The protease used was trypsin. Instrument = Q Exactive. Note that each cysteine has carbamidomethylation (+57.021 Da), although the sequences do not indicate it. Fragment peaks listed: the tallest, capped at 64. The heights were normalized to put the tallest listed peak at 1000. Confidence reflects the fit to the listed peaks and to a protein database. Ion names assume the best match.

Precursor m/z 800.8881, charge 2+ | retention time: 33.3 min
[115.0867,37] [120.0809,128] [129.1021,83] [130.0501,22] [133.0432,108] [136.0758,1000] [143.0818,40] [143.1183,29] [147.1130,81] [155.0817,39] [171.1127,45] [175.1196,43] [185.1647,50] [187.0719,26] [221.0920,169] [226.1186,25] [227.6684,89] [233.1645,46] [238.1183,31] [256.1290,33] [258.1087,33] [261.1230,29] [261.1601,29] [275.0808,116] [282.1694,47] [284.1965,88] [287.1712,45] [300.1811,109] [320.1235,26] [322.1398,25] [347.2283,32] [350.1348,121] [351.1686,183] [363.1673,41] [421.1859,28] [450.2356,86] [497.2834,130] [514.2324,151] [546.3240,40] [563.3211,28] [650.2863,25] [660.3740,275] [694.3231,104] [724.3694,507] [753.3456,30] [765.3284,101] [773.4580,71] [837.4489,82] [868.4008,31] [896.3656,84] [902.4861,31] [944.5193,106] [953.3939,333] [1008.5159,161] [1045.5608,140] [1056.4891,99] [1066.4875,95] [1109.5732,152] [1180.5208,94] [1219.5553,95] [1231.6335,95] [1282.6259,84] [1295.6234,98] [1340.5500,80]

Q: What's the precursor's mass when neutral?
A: 1599.762 Da, obtained as 2 × (m/z − 1.00728).

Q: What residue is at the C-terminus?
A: It is lysine (K).

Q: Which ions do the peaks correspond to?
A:
ion	m/z
y1+	147.1130
y3+	351.1686
y4+	514.2324
y6+	724.3694
y7+	837.4489
y9+	1008.5159
y10+	1109.5732
y12+	1295.6234
b2+	143.0818
b4+	363.1673
b7+	650.2863
y1-H2O+	129.1021
y3-CH4SO+	287.1712
y4-CH4SO+	450.2356
y5-CH4SO+	563.3211
y6-CH4SO+	660.3740
y7-CH4SO+	773.4580
y9-CH4SO+	944.5193
y10-CH4SO+	1045.5608
y12-CH4SO+	1231.6335
a2+	115.0867
internal YGE	350.1348
imm Y	136.0758

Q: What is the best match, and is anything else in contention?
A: {"AAYGETGNLPLYGM(ox)K": "very strong, 99%"}

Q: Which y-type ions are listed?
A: y1, y3, y4, y6, y7, y9, y10 and y12.

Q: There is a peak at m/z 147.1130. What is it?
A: Ion y1+ is the peak at m/z 147.1130: the last residue (K), charge 1+.

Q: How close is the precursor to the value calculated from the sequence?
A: Computed m/z 800.8874, giving +0.8 ppm error.